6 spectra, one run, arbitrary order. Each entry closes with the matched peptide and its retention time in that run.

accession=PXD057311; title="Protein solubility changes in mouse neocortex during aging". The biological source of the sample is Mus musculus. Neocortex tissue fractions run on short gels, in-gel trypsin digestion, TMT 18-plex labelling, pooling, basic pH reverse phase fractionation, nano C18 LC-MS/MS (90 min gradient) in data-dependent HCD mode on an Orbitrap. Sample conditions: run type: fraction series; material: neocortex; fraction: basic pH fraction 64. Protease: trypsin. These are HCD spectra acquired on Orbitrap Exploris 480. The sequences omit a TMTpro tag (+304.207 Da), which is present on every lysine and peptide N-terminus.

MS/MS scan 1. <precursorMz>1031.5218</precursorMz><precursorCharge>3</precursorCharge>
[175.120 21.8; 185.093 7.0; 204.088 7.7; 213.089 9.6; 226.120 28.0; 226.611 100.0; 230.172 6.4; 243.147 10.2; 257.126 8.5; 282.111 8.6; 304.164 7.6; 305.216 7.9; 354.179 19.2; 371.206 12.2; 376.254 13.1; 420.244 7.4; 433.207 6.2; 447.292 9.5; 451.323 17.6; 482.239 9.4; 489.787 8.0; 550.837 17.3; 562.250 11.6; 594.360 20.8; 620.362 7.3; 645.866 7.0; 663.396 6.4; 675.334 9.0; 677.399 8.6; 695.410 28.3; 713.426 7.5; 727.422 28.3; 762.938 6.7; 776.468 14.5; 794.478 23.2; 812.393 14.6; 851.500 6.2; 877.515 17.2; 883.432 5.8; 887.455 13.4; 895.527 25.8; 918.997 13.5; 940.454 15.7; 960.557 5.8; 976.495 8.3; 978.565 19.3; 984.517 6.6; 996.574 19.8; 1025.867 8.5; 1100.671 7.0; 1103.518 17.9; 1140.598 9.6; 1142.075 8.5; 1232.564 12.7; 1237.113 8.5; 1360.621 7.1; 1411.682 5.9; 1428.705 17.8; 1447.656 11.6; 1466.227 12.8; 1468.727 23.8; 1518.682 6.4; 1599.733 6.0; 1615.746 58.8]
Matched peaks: 175.120 y1 | 304.164 y2 | 433.207 y3 | 562.250 y4 | 675.334 y5 | 812.393 y6 | 883.432 y7 | 940.454 y8 | 1103.518 y9 | 1232.564 y10 | 1360.621 y11 | 1447.656 y12 | 1518.682 y13 | 1615.746 y14 | 376.254 b1 | 447.292 b2 | 594.360 b3 | 695.410 b4 | 794.478 b5 | 895.527 b6 | 996.574 b7 | 677.399 b4-18 | 776.468 b5-18 | 877.515 b6-18 | 978.565 b7-18 | 226.120 int. PQ | 257.126 int. QQ | 354.179 int. PQQ | 482.239 int. PQQQ | 305.216 cleaved tag
Sequence: AAFTVTTPQQQPASQEYGAHLEEER, secure, 99%
RT: 85.8 min

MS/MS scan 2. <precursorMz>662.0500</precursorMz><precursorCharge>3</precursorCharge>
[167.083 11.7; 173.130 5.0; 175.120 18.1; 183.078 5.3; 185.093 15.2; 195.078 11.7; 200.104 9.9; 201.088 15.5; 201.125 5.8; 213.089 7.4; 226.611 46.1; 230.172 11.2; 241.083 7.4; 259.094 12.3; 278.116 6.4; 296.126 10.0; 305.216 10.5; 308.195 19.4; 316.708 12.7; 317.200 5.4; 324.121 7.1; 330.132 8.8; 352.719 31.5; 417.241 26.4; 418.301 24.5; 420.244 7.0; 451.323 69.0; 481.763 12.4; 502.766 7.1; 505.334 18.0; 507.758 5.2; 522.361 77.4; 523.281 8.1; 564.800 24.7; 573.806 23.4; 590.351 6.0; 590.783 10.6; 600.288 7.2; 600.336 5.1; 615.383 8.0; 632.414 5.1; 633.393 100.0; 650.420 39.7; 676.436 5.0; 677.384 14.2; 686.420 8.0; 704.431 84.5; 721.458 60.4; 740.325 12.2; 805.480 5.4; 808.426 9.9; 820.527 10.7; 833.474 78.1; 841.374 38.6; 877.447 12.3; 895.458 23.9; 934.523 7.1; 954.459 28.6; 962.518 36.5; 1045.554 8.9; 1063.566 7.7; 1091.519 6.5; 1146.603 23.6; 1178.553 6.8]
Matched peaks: 451.323 y1 | 522.361 y2 | 650.420 y3 | 721.458 y4 | 820.527 y5 | 418.301 b1 | 505.334 b2 | 633.393 b3 | 704.431 b4 | 833.474 b5 | 962.518 b6 | 1063.566 b7 | 632.414 y3-18 | 317.200 y3-17^2 | 352.719 y4-17^2 | 615.383 b3-18 | 686.420 b4-18 | 1045.554 b7-18 | 1146.603 b8-18 | 676.436 a4 | 805.480 a5 | 934.523 a6 | 173.130 int. TV-28 | 183.078 int. AE-18 | 200.104 int. QA | 201.088 int. AE | 201.125 int. TV | 241.083 int. EE-18 | 259.094 int. EE | 330.132 int. AEE | 305.216 cleaved tag
Sequence: LSQAEETTVAQAK, secure, 99%
Probable second peptide in the scan: DLGSMSHLTGYETDR [z=3] - 175.120 y1 | 590.351 b3 | 677.384 b4 | 740.325 y6 | 808.426 b5 | 841.374 y7 | 895.458 b6 | 954.459 y8 | 1091.519 y9 | 1178.553 y10
RT: 76.5 min

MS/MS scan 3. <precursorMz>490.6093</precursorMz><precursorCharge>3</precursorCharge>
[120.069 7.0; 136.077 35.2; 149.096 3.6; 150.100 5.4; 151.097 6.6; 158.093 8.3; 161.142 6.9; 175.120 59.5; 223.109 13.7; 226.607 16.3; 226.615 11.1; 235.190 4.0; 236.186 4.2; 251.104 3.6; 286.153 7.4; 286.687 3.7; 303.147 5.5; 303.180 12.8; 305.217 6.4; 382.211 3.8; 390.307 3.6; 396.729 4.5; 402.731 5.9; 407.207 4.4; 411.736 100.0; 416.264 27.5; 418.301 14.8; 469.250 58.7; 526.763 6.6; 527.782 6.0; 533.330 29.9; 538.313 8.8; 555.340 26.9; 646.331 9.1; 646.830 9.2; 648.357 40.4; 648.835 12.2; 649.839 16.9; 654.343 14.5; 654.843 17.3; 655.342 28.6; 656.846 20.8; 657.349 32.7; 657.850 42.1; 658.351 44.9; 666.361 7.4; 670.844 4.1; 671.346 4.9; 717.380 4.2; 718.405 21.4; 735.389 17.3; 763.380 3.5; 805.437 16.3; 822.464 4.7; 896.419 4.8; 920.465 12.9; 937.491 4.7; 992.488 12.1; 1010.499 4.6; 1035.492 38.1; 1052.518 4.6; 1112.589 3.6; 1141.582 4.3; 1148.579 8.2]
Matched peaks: 175.120 y1 | 303.180 y2 | 416.264 y3 | 286.687 y4^2 | 822.464 y6 | 411.736 y6^2 | 937.491 y7 | 469.250 y7^2 | 1052.518 y8 | 526.763 y8^2 | 418.301 b1 | 533.330 b2 | 648.357 b3 | 735.389 b4 | 527.782 b6^2 | 158.093 y1-17 | 286.153 y2-17 | 555.340 y4-17 | 718.405 y5-17 | 805.437 y6-17 | 402.731 y6-18^2 | 920.465 y7-17 | 1035.492 y8-17 | 717.380 b4-18 | 390.307 a1 | 223.109 int. SY-28 | 251.104 int. SY | 407.207 int. SYR | 136.077 imm. Y | 305.217 cleaved tag
Sequence: LDDSYRLQR, secure, 99%
RT: 46.1 min

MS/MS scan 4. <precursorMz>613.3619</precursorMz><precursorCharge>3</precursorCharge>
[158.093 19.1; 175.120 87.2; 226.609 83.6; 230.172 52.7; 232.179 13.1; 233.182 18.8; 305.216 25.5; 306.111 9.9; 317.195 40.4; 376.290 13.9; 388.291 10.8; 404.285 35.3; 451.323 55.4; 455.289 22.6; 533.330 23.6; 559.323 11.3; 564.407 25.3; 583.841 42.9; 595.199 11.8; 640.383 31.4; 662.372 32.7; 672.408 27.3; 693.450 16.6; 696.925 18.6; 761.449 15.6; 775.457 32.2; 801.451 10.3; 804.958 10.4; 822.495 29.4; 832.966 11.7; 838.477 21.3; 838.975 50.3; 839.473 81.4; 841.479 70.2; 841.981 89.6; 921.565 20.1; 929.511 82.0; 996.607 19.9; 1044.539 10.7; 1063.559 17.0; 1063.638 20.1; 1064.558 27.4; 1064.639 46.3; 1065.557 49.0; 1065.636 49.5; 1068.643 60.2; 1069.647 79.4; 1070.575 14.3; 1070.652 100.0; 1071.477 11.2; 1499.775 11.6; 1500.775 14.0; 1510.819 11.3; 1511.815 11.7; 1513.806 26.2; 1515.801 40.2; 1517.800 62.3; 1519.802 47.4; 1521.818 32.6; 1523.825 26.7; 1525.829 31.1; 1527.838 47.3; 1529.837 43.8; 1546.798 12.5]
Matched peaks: 175.120 y1 | 317.195 y3 | 559.323 y5 | 672.408 y6 | 801.451 y7 | 929.511 y8 | 1044.539 y9 | 455.289 b3^2 | 583.841 b5^2 | 640.383 b6^2 | 696.925 b7^2 | 761.449 b8^2 | 158.093 y1-17 | 305.216 cleaved tag
Sequence: GKDQELLEAAR, secure, 99%
RT: 60.1 min

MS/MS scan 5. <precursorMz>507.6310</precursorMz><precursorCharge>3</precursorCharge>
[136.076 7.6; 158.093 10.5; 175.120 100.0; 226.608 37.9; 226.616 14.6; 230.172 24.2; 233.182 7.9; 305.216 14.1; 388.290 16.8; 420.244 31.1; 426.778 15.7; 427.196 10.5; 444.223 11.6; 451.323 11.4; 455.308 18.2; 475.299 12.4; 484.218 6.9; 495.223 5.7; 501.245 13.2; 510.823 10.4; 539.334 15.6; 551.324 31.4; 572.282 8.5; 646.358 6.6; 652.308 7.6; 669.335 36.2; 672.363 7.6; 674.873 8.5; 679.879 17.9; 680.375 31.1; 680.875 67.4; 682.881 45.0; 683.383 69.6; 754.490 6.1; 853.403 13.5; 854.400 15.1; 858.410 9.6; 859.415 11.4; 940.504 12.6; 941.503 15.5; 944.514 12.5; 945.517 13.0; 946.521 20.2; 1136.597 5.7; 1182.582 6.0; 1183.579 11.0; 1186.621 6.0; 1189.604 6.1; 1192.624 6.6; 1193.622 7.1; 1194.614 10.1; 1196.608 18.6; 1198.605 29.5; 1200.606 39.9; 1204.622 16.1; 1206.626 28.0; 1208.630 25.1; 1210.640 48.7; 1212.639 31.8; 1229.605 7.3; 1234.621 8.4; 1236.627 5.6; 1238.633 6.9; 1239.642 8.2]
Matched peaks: 175.120 y1 | 444.223 y4 | 501.245 y5 | 572.282 y6 | 669.335 y7 | 551.324 y8^2 | 420.244 b1 | 426.778 b2^2 | 510.823 b4^2 | 539.334 b5^2 | 158.093 y1-17 | 427.196 y4-17 | 484.218 y5-17 | 652.308 y7-17 | 495.223 int. PAGPGD | 305.216 cleaved tag
Sequence: DKPAGPGDR, secure, 99%
RT: 16.2 min

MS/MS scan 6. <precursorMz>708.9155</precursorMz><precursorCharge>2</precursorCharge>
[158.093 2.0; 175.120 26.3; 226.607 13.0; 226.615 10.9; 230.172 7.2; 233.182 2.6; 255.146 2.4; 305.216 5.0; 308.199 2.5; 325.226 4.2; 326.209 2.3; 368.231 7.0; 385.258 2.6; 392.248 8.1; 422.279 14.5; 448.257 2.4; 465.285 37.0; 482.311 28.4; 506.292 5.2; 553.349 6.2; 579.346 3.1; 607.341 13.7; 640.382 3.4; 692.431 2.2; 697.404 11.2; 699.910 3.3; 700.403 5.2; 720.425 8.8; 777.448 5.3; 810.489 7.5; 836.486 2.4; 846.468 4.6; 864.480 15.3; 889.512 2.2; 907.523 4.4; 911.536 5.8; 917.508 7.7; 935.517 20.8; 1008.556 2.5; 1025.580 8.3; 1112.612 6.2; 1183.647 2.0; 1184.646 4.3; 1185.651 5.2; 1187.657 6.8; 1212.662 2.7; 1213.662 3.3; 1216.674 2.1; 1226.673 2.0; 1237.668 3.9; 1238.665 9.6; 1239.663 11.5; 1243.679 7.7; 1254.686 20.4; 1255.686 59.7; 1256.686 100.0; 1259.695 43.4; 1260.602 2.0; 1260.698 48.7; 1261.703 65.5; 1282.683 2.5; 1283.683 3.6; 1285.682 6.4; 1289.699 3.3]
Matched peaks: 175.120 y1 | 385.258 y3 | 482.311 y4 | 553.349 y5 | 640.382 y6 | 697.404 y7 | 810.489 y8 | 911.536 y9 | 1025.580 y10 | 392.248 b1 | 506.292 b2 | 607.341 b3 | 720.425 b4 | 777.448 b5 | 864.480 b6 | 935.517 b7 | 158.093 y1-17 | 368.231 y3-17 | 465.285 y4-17 | 1008.556 y10-17 | 846.468 b6-18 | 917.508 b7-18 | 579.346 a3 | 692.431 a4 | 836.486 a6 | 907.523 a7 | 699.910 parent-18^2 | 700.403 parent-17^2 | 308.199 int. PPL | 305.216 cleaved tag
Sequence: SNTIGSAPPLR, secure, 99%
RT: 51.1 min